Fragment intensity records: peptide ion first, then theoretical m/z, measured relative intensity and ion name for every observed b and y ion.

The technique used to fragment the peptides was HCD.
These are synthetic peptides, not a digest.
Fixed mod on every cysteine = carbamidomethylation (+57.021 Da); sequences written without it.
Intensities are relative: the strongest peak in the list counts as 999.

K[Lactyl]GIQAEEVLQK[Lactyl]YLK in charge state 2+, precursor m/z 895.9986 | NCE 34
1590.874 -- 125 <y13>
1533.852 -- 58 <y12>
1420.768 -- 183 <y11>
1292.710 -- 389 <y10>
1221.672 -- 361 <y9>
1092.630 -- 187 <y8>
963.587 -- 185 <y7>
927.478 -- 55 <b8>
864.519 -- 336 <y6>
751.435 -- 199 <y5>
699.367 -- 42 <b6>
623.376 -- 358 <y4>
570.325 -- 77 <b5>
499.287 -- 186 <b4>
423.260 -- 145 <y3>
371.229 -- 999 <b3>
260.197 -- 128 <y2>
258.145 -- 971 <b2>
147.113 -- 285 <y1>

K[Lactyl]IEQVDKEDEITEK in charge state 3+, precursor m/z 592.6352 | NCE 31
1399.695 -- 10 <b11>
1286.611 -- 32 <b10>
1205.590 -- 87 <y10>
1106.521 -- 154 <y9>
991.494 -- 108 <y8>
863.399 -- 156 <y7>
815.396 -- 31 <b13++>
788.391 -- 368 <y13++>
785.404 -- 58 <b6>
750.875 -- 39 <b12++>
734.357 -- 184 <y6>
731.849 -- 999 <y12++>
700.351 -- 19 <b11++>
670.377 -- 88 <b5>
667.328 -- 248 <y11++>
643.809 -- 15 <b10++>
619.330 -- 75 <y5>
603.298 -- 99 <y10++>
579.288 -- 68 <b9++>
553.764 -- 90 <y9++>
496.251 -- 233 <y8++>
490.287 -- 89 <y4>
443.250 -- 70 <b3>
377.203 -- 311 <y3>
314.207 -- 204 <b2>
310.169 -- 21 <y5++>
276.155 -- 235 <y2>
222.129 -- 21 <b3++>
147.113 -- 540 <y1>

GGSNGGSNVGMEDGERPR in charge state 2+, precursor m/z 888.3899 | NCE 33
1601.661 -- 51 <b17>
1504.608 -- 77 <b16>
1162.443 -- 158 <b13>
1145.537 -- 74 <y10>
1046.468 -- 101 <y9>
831.368 -- 92 <y16++>
730.831 -- 87 <y14++>
730.311 -- 119 <b9>
729.364 -- 43 <y6>
702.320 -- 75 <y13++>
673.810 -- 71 <y12++>
630.294 -- 89 <y11++>
614.337 -- 999 <y5>
517.200 -- 53 <b7>
428.273 -- 142 <y3>
316.125 -- 46 <b4>
272.172 -- 286 <y2>
202.082 -- 66 <b3>
175.119 -- 147 <y1>

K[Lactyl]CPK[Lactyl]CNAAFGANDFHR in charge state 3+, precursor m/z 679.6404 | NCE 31
1349.598 -- 4 <b11>
1219.560 -- 105 <y11>
1105.517 -- 54 <y10>
1074.471 -- 7 <b8>
1034.480 -- 419 <y9>
1003.434 -- 28 <b7>
963.443 -- 999 <y8>
932.396 -- 223 <b6>
818.354 -- 15 <b5>
816.375 -- 961 <y7>
759.353 -- 265 <y6>
688.316 -- 196 <y5>
658.323 -- 673 <b4>
574.273 -- 108 <y4>
517.744 -- 71 <y9++>
482.225 -- 292 <y8++>
466.702 -- 81 <b6++>
459.246 -- 418 <y3>
408.691 -- 147 <y7++>
380.180 -- 96 <y6++>
361.154 -- 24 <b2>
344.662 -- 24 <y5++>
312.178 -- 181 <y2>
287.640 -- 10 <y4++>
175.119 -- 487 <y1>

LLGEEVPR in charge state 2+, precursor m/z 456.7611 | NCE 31
799.431 -- 155 <y7>
738.403 -- 2 <b7>
686.347 -- 999 <y6>
629.325 -- 63 <y5>
500.283 -- 124 <y4>
413.239 -- 60 <b4>
400.219 -- 33 <y7++>
371.240 -- 71 <y3>
315.166 -- 18 <y5++>
284.197 -- 28 <b3>
272.172 -- 98 <y2>
227.175 -- 174 <b2>
175.119 -- 85 <y1>

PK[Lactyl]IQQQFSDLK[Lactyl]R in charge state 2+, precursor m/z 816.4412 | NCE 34
1534.822 -- 82 <y11>
1334.706 -- 852 <y10>
1221.622 -- 614 <y9>
1144.563 -- 29 <b9>
1093.564 -- 392 <y8>
965.505 -- 294 <y7>
837.446 -- 316 <y6>
690.378 -- 186 <y5>
667.377 -- 40 <b5>
603.346 -- 60 <y4>
539.319 -- 126 <b4>
488.319 -- 283 <y3>
411.260 -- 282 <b3>
375.235 -- 89 <y2>
298.176 -- 999 <b2>
175.119 -- 222 <y1>

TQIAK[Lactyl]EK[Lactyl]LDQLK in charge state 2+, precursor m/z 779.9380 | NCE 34
1329.762 -- 318 <y10>
1216.678 -- 527 <y9>
1145.641 -- 264 <y8>
945.525 -- 337 <y7>
816.483 -- 140 <y6>
616.366 -- 149 <y5>
614.351 -- 75 <b5>
573.324 -- 162 <y8++>
503.282 -- 148 <y4>
414.235 -- 38 <b4>
388.255 -- 81 <y3>
343.198 -- 149 <b3>
260.197 -- 76 <y2>
230.114 -- 999 <b2>
147.113 -- 266 <y1>

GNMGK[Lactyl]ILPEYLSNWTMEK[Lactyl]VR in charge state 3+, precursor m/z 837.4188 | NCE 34
1222.589 -- 96 <y9>
1021.514 -- 130 <y7>
835.434 -- 336 <y6>
734.387 -- 175 <y5>
673.334 -- 90 <b6>
603.346 -- 100 <y4>
360.134 -- 107 <b4>
175.119 -- 999 <y1>
172.072 -- 385 <b2>

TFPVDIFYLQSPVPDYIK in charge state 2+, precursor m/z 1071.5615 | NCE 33
1894.000 -- 21 <y16>
1697.879 -- 80 <y14>
1582.852 -- 52 <y13>
1469.767 -- 312 <y12>
1322.699 -- 317 <y11>
1159.636 -- 248 <y10>
1046.552 -- 197 <y9>
983.487 -- 29 <b8>
918.493 -- 363 <y8>
831.461 -- 392 <y7>
734.408 -- 30 <y6>
673.356 -- 53 <b6>
635.340 -- 999 <y5>
560.271 -- 22 <b5>
423.260 -- 125 <y3>
346.176 -- 55 <b3>
260.197 -- 61 <y2>
249.123 -- 145 <b2>
147.113 -- 112 <y1>

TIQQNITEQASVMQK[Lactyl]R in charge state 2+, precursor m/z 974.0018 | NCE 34
1604.806 -- 119 <y13>
1476.748 -- 343 <y12>
1362.705 -- 282 <y11>
1249.620 -- 999 <y10>
1148.573 -- 312 <y9>
1019.530 -- 313 <y8>
891.472 -- 364 <y7>
820.435 -- 316 <y6>
733.403 -- 85 <y5>
698.383 -- 60 <b6>
634.334 -- 301 <y4>
585.299 -- 89 <b5>
503.294 -- 141 <y3>
375.235 -- 66 <y2>
343.198 -- 141 <b3>
215.139 -- 110 <b2>
175.119 -- 268 <y1>

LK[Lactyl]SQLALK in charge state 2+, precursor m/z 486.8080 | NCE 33
859.525 -- 431 <y7>
713.419 -- 52 <b6>
659.409 -- 781 <y6>
642.382 -- 712 <b5>
444.318 -- 70 <y4>
430.266 -- 140 <y7++>
331.234 -- 55 <y3>
314.207 -- 999 <b2>
260.197 -- 71 <y2>
147.113 -- 711 <y1>